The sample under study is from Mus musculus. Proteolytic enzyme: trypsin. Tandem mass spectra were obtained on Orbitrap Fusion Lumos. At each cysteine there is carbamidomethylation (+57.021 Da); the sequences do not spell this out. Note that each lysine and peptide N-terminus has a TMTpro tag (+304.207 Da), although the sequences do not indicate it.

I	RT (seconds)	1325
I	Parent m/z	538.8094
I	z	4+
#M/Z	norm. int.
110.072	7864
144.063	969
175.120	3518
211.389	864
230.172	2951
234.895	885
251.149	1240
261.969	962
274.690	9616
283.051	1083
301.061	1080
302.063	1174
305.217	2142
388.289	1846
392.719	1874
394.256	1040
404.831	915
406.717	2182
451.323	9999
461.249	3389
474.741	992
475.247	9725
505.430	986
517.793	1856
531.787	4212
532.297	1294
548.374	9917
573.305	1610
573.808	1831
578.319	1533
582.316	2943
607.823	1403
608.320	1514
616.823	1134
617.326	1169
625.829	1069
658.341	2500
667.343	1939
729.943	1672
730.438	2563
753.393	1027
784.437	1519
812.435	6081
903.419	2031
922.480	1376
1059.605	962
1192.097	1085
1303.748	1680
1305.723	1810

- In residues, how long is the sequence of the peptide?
  It has 15 residues.

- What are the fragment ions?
  immonium H 110.072
y2(2+) 274.690
tag ion 305.217
b5(2+) 406.717
y1 451.323
b6(2+) 475.247
b7(2+) 531.787
y2 548.374
b8-H2O(2+) 573.305
b8-H2O(2+)+i 573.808
b3 578.319
b8(2+) 582.316
b9-H2O(2+) 616.823
b9-H2O(2+)+i 617.326
b9(2+) 625.829
b10-H2O(2+) 667.343
y11-H2O(2+) 730.438
b12(2+) 753.393
a5 784.437
b5 812.435

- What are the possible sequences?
  SEGPHHITSTPGVPK
ID confidence: secure
Other candidates: nothing close

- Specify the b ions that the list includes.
  b3, b5, b6, b7, b8, b9 and b12.

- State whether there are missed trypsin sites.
  It has none.

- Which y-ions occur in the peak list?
  y1 and y2.

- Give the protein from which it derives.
  Signal-induced proliferation-associated 1-like protein 1 (Sipa1l1, Q8C0T5), residues 59 to 73.